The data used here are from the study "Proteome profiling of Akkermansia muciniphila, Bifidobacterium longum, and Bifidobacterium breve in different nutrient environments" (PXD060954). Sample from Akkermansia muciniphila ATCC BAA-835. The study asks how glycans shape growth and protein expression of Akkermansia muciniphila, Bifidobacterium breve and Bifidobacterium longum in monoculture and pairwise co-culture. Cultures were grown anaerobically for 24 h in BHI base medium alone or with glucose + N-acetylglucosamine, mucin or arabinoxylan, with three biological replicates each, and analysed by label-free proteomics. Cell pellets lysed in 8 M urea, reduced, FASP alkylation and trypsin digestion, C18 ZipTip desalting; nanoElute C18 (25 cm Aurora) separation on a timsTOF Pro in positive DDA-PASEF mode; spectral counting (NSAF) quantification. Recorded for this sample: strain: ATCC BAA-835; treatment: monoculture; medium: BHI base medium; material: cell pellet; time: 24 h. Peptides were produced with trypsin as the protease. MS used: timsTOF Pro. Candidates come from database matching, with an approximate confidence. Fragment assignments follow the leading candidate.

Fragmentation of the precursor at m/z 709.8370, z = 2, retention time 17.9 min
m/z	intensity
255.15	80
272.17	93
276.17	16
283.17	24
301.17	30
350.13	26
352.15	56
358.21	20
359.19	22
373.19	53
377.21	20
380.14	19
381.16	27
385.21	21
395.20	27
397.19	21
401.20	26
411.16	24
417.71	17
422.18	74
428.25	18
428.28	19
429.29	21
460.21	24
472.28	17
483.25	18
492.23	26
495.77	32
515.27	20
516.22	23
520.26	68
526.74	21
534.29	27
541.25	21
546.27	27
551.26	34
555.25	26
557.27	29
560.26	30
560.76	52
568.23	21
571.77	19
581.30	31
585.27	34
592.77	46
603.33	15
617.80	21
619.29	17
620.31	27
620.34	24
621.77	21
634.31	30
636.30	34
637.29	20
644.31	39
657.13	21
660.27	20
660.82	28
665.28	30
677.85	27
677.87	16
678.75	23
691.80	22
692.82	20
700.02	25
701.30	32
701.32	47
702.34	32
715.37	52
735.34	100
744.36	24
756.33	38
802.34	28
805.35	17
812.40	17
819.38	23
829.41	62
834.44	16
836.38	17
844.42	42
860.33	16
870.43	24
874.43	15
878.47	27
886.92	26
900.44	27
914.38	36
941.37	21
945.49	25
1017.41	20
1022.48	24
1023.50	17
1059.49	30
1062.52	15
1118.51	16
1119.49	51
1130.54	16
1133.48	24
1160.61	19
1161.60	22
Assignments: 272.17 (a2), 276.17 (y2), 377.21 (y3), 397.19 (b3), 417.71 (y7^2+), 546.27 (y4-NH3), 551.26 (y10-H2O^2+), 557.27 (a5), 560.26 (y10^2+), 585.27 (b5), 620.31 (y5), 701.32 (precursor-NH3^2+), 735.34 (y6), 1022.48 (y9), 1119.49 (y10)
Top hit: WIN[Ammonia-loss]TSVDGWTTR, speculative, 35%
Observed mass: 1417.659 Da